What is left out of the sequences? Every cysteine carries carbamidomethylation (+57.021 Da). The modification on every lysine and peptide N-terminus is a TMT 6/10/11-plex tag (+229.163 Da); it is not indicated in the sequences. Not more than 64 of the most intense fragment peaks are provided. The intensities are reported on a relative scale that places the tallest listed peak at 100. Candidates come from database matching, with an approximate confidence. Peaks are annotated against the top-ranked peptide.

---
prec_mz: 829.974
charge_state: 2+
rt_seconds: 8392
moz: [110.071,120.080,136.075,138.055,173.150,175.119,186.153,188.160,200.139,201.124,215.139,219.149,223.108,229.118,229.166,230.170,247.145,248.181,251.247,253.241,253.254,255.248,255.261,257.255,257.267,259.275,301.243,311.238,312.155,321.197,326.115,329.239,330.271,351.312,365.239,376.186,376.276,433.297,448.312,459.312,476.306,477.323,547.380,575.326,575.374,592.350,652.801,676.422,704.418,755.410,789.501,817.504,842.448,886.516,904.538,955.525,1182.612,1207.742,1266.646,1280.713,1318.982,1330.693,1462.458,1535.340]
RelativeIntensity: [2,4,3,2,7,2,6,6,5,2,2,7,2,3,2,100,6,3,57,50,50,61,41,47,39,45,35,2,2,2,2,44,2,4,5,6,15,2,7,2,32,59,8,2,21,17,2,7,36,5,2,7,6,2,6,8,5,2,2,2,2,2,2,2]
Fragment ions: 376.28 -> y1 +K; 477.32 -> y2 +T; 592.35 -> y3 +N[+0.9840]; 755.41 -> y4 +Y; 842.45 -> y5 +S; 955.53 -> y6 +L; 1330.69 -> y9 +FVE; 329.24 -> b1 +V; 476.31 -> b2 +F; 575.37 -> b3 +V; 704.42 -> b4 +E; 817.50 -> b5 +L; 904.54 -> b6 +S; 1182.61 -> b8 +YN[+0.9840]; 459.31 -> y2-H2O; 575.33 -> y3-NH3; 886.52 -> b6-H2O; 1266.65 -> b9-NH3; 301.24 -> a1; 448.31 -> a2; 547.38 -> a3; 676.42 -> a4; 789.50 -> a5; 376.19 -> int. FVE; 120.08 -> immonium F; 136.08 -> immonium Y; 230.17 -> cleaved tag
Best candidate: VFVELSYN[+0.9840]TK, probability 99%
Calculated monoisotopic mass: 1657.9333 Da | Matched intensity: 48% | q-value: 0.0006 | Neutral mass: 1657.933 Da | Residues the ladder does not order: none

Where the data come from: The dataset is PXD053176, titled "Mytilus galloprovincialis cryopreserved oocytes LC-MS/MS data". The sample analysed here came from Mytilus galloprovincialis. Recorded for this sample: material: oocytes; multiplexed conditions: seawater control, DMSO 1.5 M, ethylene glycol 1.5 M, each cryoprotectant with flash freezing or monitored slow freezing; fraction: 5. The protease here was trypsin. Spectrometer: LTQ Orbitrap Elite.